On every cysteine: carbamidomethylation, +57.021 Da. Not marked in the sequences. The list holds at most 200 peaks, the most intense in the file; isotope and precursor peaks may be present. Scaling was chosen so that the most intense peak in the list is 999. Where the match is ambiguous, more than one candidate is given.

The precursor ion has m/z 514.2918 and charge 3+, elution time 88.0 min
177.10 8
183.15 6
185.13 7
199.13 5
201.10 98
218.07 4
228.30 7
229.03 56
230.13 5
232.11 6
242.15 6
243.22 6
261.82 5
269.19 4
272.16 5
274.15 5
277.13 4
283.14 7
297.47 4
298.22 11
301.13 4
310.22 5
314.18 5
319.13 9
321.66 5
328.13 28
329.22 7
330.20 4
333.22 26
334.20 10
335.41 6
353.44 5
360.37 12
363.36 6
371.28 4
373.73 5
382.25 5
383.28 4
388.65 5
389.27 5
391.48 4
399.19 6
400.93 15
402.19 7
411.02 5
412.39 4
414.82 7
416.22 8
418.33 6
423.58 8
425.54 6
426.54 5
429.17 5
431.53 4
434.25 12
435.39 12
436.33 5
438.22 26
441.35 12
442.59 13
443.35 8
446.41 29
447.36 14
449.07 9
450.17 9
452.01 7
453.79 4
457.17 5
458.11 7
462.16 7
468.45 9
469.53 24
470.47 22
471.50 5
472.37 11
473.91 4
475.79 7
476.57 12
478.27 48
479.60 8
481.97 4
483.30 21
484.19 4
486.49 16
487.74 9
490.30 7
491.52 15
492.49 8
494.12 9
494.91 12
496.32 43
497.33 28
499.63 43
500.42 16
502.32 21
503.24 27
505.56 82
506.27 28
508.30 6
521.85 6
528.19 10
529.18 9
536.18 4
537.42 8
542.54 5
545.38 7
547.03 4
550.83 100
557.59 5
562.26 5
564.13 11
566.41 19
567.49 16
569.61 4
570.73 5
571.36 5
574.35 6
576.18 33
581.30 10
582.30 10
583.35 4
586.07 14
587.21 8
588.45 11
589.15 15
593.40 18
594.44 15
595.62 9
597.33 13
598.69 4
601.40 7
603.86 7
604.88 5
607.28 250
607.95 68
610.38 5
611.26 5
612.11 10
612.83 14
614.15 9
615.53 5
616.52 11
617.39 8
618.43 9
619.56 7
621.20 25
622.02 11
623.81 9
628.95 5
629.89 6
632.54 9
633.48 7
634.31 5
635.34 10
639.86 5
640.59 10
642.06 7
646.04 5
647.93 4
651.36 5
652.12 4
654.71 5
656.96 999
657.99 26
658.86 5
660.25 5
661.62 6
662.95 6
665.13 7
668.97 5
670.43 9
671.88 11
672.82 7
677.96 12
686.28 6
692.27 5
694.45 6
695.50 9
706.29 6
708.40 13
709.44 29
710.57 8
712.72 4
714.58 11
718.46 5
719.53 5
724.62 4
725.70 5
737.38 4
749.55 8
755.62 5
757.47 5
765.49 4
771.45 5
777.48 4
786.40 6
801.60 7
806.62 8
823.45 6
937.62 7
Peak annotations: 469.53 is y(8) 2+; 550.83 is y(9) 2+ +Y; 607.28 is y(10) 2+ +I; 656.96 is y(11) 2+ +V; 229.03 is b(2) +DI; 328.13 is b(3) +V; 201.10 is a(2)
Proposed peptide: DIVIYPDAYSIK[+8.0142]K[+8.0142]
Chance of being right: 75%

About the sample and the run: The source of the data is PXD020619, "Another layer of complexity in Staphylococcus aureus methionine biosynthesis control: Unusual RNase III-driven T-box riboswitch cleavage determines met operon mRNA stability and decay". Material from Staphylococcus aureus subsp. aureus str. Newman was analysed. Digested with trypsin. Fragmentation: CID. Fragments were measured at unit resolution, so match them within 0.5 m/z.